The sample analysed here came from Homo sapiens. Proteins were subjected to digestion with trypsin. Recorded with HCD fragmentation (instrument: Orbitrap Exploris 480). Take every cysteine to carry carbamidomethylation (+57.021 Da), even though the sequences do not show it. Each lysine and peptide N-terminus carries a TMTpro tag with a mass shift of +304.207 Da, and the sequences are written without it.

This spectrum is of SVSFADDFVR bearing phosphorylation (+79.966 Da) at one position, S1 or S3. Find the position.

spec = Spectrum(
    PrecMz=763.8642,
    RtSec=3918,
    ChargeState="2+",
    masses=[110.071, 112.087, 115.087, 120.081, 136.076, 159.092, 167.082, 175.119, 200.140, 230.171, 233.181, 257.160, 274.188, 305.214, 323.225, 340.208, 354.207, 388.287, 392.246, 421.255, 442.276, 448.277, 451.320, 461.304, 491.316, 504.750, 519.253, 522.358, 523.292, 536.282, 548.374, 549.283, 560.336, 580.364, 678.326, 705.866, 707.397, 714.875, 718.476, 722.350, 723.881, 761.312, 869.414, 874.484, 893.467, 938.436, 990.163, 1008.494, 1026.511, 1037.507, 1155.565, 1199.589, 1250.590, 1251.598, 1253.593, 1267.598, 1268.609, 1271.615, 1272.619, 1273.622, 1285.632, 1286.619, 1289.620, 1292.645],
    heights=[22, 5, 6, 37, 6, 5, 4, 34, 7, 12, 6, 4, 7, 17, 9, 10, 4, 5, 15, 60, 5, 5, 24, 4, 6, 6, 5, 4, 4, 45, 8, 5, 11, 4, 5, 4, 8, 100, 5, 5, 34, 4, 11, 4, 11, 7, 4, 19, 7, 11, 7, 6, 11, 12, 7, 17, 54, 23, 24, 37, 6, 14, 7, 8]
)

S3 carries the modification: SVS[+79.9663]FADDFVR. ion(s): b1 at 392.246 and b2 at 491.316 | fits: S3 | does not fit: S1.

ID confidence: 99%
Fragment assignments: immonium R-17 112.087, immonium F 120.081, y1 175.119, y2-17 257.160, y2 274.188, whole tag 305.214, b1 392.246, y3 421.255, b2 491.316, y4-17 519.253, y4 536.282, b3-98 560.336, parent-98^2 714.875, y6 722.350, y7 869.414, b6-98 893.467, y8-98 938.436, b7-98 1008.494, y9-98 1037.507, b8-98 1155.565